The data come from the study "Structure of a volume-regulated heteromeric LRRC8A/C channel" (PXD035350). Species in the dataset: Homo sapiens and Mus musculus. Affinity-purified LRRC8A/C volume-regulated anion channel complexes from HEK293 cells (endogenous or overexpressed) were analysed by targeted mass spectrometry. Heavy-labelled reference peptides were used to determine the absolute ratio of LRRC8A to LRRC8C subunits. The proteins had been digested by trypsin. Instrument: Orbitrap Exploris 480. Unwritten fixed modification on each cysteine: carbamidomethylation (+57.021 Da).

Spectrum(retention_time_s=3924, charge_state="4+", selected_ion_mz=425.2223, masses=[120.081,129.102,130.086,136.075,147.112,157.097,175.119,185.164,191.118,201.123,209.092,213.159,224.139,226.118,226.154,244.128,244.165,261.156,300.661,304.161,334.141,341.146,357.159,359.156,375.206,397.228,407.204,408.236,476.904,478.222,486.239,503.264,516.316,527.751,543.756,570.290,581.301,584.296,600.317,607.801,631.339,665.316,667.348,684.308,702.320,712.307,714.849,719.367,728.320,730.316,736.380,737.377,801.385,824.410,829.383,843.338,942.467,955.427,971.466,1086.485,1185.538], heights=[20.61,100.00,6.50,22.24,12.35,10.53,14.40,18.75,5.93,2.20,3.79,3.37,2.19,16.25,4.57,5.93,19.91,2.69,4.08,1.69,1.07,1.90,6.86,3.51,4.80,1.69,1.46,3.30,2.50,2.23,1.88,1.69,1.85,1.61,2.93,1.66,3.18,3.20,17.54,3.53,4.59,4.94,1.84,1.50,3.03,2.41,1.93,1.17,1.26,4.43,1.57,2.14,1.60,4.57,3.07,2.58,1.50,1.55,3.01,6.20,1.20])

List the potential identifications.
GVIVDKDFSHPQMPK (prob. 99%)

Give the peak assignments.
147.112,y1+
244.165,y2+
375.206,y3+
503.264,y4+
600.317,y5+
300.661,y5++
737.377,y6+
824.410,y7+
971.466,y8+
486.239,y8++
543.756,y9++
607.801,y10++
665.316,y11++
714.849,y12++
476.904,y12+++
157.097,b2+
130.086,y1-NH3+
226.154,y2-H2O+
129.102,a2+
185.164,int(VI-CO)
213.159,int(VI)
226.118,int(PQ)
244.128,int(DK)
357.159,int(PQM)
359.156,int(DKD)
120.081,Imm-F